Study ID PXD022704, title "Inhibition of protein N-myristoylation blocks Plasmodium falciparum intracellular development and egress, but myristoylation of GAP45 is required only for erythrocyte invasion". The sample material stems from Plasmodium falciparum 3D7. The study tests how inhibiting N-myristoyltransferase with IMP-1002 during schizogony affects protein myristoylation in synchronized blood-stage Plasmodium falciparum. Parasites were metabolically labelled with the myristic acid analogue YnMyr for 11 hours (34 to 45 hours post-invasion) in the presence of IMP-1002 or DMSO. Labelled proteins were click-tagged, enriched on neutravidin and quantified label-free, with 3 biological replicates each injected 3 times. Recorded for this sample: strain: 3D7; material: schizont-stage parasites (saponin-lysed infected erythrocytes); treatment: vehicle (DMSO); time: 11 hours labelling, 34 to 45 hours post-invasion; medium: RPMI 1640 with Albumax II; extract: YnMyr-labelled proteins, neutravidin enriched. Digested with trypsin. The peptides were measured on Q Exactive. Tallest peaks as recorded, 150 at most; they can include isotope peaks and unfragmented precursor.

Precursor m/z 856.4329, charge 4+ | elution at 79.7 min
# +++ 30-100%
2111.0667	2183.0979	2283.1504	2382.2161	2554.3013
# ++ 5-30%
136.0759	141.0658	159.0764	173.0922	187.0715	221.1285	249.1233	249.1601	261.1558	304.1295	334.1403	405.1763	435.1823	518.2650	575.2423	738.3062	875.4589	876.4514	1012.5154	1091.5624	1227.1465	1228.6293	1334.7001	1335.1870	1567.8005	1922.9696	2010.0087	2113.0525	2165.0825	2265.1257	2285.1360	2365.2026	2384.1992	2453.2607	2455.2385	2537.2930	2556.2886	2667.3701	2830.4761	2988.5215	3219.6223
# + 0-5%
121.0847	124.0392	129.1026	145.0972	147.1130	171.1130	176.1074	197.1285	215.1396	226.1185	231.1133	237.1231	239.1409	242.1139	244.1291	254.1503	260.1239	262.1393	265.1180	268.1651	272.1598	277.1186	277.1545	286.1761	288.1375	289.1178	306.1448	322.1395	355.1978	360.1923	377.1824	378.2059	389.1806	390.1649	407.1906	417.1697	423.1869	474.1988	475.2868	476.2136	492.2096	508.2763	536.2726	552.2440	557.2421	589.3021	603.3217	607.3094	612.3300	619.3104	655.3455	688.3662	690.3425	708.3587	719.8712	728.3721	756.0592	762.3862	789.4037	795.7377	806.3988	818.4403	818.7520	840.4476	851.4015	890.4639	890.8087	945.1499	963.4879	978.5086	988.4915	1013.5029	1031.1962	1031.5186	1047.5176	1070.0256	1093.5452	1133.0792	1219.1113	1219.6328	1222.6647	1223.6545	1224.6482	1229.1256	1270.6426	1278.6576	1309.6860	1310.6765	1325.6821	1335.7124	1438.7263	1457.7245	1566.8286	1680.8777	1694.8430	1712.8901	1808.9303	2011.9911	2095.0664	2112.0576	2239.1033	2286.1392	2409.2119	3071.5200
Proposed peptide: GEFTGTYITAVTATSNEIKESPLHGTQNTINK, firm, 99%
Modified residues: none
Chemical formula: C148H236N40O53
Explained intensity: 68%
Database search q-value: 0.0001
Precursor neutral mass: 3421.702 Da
Identified fragments: y1 = 147.1130; y2 = 261.1558; y4 = 475.2868; y7 = 818.4403; y8 = 875.4589; y9 = 1012.5154; y11 = 1222.6647; y12 = 1309.6860; y12^2 = 655.3455; y13 = 1438.7263; y13^2 = 719.8712; y14 = 1566.8286; y15^2 = 840.4476; y16 = 1808.9303; y17 = 1922.9696; y18 = 2010.0087; y19 = 2111.0667; y20^2 = 1091.5624; y21 = 2283.1504; y22 = 2382.2161; y23 = 2453.2607; y23^2 = 1227.1465; y24 = 2554.3013; y25 = 2667.3701; y26 = 2830.4761; y28 = 2988.5215; b2 = 187.0715; b3 = 334.1403; b4 = 435.1823; b5 = 492.2096; y1-18 = 129.1026; y2-17 = 244.1291; y11-17^2 = 603.3217; y19-17^2 = 1047.5176; y20-17 = 2165.0825; y21-18 = 2265.1257; y21-18^2 = 1133.0792; y22-17 = 2365.2026; y24-17 = 2537.2930; y25-17^2 = 1325.6821; y27-17^2 = 1457.7245; y29-18 = 3071.5200; y30-17 = 3219.6223; b4-18 = 417.1697; b5-18 = 474.1988; b6-18 = 575.2423; b7-18 = 738.3062; b8-18 = 851.4015; a2 = 159.0764; a3 = 306.1448; a4 = 407.1906; int TA-28 = 145.0972; int AV = 171.1130; int TA = 173.0922; int IT-18 = 197.1285; int IT = 215.1396; int FT-28 = 221.1285; int FT-18 = 231.1133; int TY-28 = 237.1231; int TGT-18 = 242.1139; int FT = 249.1233; int YI-28 = 249.1601; int TAV-18 = 254.1503; int TGT = 260.1239; int TY = 265.1180; int ITA-18 = 268.1651; int TAV = 272.1598; int EF = 277.1186; int YI = 277.1545; int ITA = 286.1761; int GTY-18 = 304.1295; int GTY = 322.1395; int TGTY = 423.1869; imm. Y = 136.0759; y19+i = 2112.0576